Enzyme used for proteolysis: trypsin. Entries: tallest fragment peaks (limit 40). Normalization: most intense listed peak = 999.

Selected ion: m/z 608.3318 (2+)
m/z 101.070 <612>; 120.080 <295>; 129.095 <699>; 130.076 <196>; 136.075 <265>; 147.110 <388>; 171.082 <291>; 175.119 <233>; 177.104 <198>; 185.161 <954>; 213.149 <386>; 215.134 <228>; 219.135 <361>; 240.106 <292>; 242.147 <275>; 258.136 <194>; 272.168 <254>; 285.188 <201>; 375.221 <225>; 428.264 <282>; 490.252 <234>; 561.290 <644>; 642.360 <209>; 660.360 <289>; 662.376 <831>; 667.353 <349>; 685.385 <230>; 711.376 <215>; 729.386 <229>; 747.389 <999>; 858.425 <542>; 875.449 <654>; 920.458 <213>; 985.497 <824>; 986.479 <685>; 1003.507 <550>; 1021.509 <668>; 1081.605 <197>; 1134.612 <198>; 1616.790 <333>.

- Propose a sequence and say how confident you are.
  VLQQSVADVEK
Estimated probability: 99%

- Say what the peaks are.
    101.070 imm. Q
  147.110 y(1)
  375.221 y(3)
  490.252 y(4)
  561.290 y(5)
  660.360 y(6)
  747.389 y(7)
  858.425 y(8)-NH3
  875.449 y(8)
  985.497 y(9)-H2O
  986.479 y(9)-NH3
  1003.507 y(9)

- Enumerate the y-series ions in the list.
  y1, y3, y4, y5, y6, y7, y8 and y9.

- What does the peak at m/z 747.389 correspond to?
  The ion y(7) accounts for m/z 747.389: the last 7 residues (SVADVEK), charge 1+.

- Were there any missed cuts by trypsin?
  Count: 0.

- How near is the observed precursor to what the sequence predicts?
  The computed m/z is 608.3326; the error is therefore -1.3 ppm.